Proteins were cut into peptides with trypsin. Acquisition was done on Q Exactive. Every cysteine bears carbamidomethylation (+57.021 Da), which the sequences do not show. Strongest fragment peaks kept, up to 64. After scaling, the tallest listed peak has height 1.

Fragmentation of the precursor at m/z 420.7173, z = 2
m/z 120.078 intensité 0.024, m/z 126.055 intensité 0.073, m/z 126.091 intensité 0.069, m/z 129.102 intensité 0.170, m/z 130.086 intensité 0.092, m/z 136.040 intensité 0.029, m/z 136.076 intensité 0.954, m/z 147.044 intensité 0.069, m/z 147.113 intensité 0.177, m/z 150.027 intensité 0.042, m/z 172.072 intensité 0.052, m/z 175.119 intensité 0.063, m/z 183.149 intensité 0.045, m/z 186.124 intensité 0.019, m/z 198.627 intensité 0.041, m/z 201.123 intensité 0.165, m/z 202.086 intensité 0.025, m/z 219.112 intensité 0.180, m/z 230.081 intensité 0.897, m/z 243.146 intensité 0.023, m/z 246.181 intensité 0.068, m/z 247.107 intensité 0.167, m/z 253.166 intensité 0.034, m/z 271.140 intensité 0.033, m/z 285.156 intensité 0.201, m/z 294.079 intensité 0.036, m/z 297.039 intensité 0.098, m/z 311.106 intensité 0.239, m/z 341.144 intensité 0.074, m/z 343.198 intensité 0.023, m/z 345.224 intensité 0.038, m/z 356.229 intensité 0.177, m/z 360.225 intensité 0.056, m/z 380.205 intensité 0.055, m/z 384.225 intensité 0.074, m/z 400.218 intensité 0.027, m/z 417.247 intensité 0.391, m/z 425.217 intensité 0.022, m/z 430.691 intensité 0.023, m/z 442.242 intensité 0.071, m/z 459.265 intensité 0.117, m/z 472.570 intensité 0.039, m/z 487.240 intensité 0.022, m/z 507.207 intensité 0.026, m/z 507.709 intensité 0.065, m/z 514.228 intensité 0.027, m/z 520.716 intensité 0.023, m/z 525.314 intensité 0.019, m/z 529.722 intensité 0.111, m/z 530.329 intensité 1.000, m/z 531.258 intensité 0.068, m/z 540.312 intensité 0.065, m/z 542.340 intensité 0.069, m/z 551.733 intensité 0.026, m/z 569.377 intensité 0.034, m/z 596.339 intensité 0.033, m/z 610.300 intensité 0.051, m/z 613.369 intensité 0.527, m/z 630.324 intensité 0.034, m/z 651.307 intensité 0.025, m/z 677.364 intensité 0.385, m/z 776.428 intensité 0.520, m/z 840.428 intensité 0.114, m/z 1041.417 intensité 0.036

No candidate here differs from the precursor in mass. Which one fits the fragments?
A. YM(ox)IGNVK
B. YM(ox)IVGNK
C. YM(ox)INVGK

Which one? A, YM(ox)IGNVK. b and y ions matched to peaks: 7 for A, 5 for B and 5 for C.

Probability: 99%
Peak assignments:
* 129.102 = y1-H2O+
* 130.086 = y1-NH3+
* 136.076 = immonium Y
* 147.113 = y1+
* 246.181 = y2+
* 247.107 = b2-CH4SO+
* 271.140 = internal GNV
* 285.156 = internal IGN
* 311.106 = b2+
* 343.198 = y3-NH3+
* 360.225 = y3+
* 384.225 = internal IGNV
* 400.218 = y4-NH3+
* 417.247 = y4+
* 530.329 = y5+
* 531.258 = b5-CH4SO+
* 613.369 = y6-CH4SO+
* 630.324 = b6-CH4SO+
* 677.364 = y6+
* 840.428 = p+